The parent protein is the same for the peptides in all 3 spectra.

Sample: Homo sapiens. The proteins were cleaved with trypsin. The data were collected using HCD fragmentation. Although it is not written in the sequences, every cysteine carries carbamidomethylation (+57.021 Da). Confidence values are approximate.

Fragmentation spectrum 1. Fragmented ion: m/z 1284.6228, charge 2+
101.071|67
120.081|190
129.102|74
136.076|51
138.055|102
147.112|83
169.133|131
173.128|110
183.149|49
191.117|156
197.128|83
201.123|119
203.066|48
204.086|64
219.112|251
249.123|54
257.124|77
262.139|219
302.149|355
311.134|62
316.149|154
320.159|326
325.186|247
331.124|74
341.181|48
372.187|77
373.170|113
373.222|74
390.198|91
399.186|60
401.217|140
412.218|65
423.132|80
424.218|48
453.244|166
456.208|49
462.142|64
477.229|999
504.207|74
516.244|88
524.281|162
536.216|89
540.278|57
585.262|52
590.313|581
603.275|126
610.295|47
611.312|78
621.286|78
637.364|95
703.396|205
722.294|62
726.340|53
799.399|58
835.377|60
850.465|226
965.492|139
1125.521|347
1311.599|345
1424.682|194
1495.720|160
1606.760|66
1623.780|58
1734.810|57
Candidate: AFTVDSPVQQALWCDFIISQDK (near certain)
Fragment ions:
101.071|67 imm(Q)
120.081|190 imm(F)
129.102|74 y1-H2O
136.076|51 none
138.055|102 none
147.112|83 y1
169.133|131 internal-PV-CO
173.128|110 internal-TV-CO
183.149|49 none
191.117|156 a2
197.128|83 internal-PV
201.123|119 internal-TV
203.066|48 internal-DS
204.086|64 none
219.112|251 b2
249.123|54 internal-FT
257.124|77 internal-QQ
262.139|219 y2
302.149|355 b3-H2O
311.134|62 none
316.149|154 internal-TVD
320.159|326 b3
325.186|247 internal-PVQ
331.124|74 internal-SQD
341.181|48 none
372.187|77 y3-H2O
373.170|113 y3-NH3
373.222|74 none
390.198|91 y3
399.186|60 internal-VDSP
401.217|140 b4-H2O
412.218|65 internal-SPVQ
423.132|80 internal-CDF
424.218|48 none
453.244|166 internal-PVQQ
456.208|49 none
462.142|64 internal-WCD
477.229|999 y4
504.207|74 none
516.244|88 b5-H2O
524.281|162 internal-PVQQA
536.216|89 internal-CDFI
540.278|57 none
585.262|52 none
590.313|581 y5
603.275|126 b6-H2O
610.295|47 none
611.312|78 none
621.286|78 b6
637.364|95 internal-PVQQAL
703.396|205 y6
722.294|62 none
726.340|53 none
799.399|58 b8-H2O
835.377|60 none
850.465|226 y7
965.492|139 y8
1125.521|347 y9
1311.599|345 y10
1424.682|194 y11
1495.720|160 y12
1606.760|66 y13-NH3
1623.780|58 y13
1734.810|57 y14-NH3

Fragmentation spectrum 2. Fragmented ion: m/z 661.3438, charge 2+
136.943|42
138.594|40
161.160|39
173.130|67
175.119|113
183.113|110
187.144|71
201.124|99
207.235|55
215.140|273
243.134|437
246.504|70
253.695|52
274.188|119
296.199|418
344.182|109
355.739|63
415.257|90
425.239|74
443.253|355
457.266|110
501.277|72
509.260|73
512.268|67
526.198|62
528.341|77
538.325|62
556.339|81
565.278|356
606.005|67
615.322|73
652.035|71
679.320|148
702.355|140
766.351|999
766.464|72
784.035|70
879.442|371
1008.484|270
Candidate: VTLELSNGSM(ox)VR (near certain)
Fragment ions:
136.943|42 none
138.594|40 none
161.160|39 none
173.130|67 a2
175.119|113 y1
183.113|110 b2-H2O
187.144|71 internal-TL-CO
201.124|99 b2
207.235|55 none
215.140|273 internal-TL
243.134|437 internal-LE
246.504|70 none
253.695|52 none
274.188|119 y2
296.199|418 b3-H2O
344.182|109 internal-TLE
355.739|63 none
415.257|90 a4
425.239|74 b4-H2O
443.253|355 b4
457.266|110 internal-TLEL
501.277|72 y5-CH4SO
509.260|73 none
512.268|67 none
526.198|62 none
528.341|77 a5
538.325|62 b5-H2O
556.339|81 b5
565.278|356 y5
606.005|67 none
615.322|73 y6-CH4SO
652.035|71 none
679.320|148 y6
702.355|140 y7-CH4SO
766.351|999 y7
766.464|72 none
784.035|70 none
879.442|371 y8
1008.484|270 y9

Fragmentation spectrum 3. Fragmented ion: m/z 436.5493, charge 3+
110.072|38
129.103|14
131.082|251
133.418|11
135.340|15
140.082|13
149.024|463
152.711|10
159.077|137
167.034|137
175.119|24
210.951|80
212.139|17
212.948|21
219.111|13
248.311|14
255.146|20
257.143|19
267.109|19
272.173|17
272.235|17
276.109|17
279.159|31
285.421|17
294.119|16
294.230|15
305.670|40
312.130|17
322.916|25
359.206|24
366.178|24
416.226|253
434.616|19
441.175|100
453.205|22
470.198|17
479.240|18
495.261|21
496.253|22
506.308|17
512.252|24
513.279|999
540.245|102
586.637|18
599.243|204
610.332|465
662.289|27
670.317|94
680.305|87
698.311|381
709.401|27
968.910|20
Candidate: SASSHEVPPGSPR (near certain)
Fragment ions:
110.072|38 imm(H)
129.103|14 none
131.082|251 a2
133.418|11 none
135.340|15 none
140.082|13 none
149.024|463 none
152.711|10 none
159.077|137 b2
167.034|137 none
175.119|24 y1
210.951|80 none
212.139|17 none
212.948|21 none
219.111|13 none
248.311|14 none
255.146|20 y2-NH3
257.143|19 y5++
267.109|19 internal-HE
272.173|17 y2
272.235|17 none
276.109|17 none
279.159|31 none
285.421|17 none
294.119|16 internal-SSH-H2O
294.230|15 none
305.670|40 y6++
312.130|17 internal-SSH
322.916|25 none
359.206|24 y3
366.178|24 internal-HEV
416.226|253 y4
434.616|19 none
441.175|100 internal-SSHE
453.205|22 none
470.198|17 b5
479.240|18 none
495.261|21 none
496.253|22 y5-NH3
506.308|17 none
512.252|24 none
513.279|999 y5
540.245|102 none
586.637|18 none
599.243|204 b6
610.332|465 y6
662.289|27 none
670.317|94 a7
680.305|87 b7-H2O
698.311|381 b7
709.401|27 y7
968.910|20 none

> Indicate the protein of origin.
Anaphase-promoting complex subunit 1 (ANAPC1, Q9H1A4).